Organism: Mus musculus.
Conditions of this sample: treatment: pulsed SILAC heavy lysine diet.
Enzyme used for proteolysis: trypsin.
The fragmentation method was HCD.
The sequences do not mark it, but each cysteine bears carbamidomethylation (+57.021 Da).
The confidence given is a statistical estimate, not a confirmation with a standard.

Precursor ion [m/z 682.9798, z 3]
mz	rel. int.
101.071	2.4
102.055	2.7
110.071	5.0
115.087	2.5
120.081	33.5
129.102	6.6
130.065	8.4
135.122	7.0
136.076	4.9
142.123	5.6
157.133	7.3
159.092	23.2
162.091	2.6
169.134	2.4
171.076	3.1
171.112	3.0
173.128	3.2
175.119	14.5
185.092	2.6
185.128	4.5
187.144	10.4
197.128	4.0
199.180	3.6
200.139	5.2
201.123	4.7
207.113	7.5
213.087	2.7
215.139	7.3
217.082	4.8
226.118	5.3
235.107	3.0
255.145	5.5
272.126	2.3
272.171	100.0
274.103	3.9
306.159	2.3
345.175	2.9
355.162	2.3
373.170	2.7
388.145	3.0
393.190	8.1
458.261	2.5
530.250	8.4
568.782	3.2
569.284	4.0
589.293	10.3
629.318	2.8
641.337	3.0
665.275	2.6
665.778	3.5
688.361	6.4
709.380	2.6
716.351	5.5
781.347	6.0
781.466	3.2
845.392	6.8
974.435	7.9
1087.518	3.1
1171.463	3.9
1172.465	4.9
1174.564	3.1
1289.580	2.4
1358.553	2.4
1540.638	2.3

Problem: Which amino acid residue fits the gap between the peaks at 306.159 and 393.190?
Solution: The step is 87.031; serine (S) has residue mass 87.032 and matches it.

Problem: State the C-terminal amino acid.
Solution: Arginine, R.

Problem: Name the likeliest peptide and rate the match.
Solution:
- LTDGVTGNDSLEESVHSMR (strong, 90%)

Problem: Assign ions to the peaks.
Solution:
175.119,y1
306.159,y2
393.190,y3
530.250,y4
629.318,y5
716.351,y6
845.392,y7
974.435,y8
1087.518,y9
1289.580,y11
781.347,y14++
215.139,b2
197.128,b2-H2O
187.144,a2
272.126,int(DGV)
274.103,int(TDG)
373.170,int(TDGV)
388.145,int(TGND)
102.055,imm E
110.071,imm H

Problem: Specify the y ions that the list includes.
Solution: y1, y2, y3, y4, y5, y6, y7, y8, y9, y11 and y14.

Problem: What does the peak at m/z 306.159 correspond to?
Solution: That's y2 at m/z 306.159, in other words the last 2 residues (MR), charge 1+.

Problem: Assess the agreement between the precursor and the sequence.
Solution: The calculated m/z comes out at 682.9847, for an error of -7.2 ppm.

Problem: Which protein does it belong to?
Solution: Collagen alpha-2(VI) chain (Col6a2, Q02788), residues 962 to 980.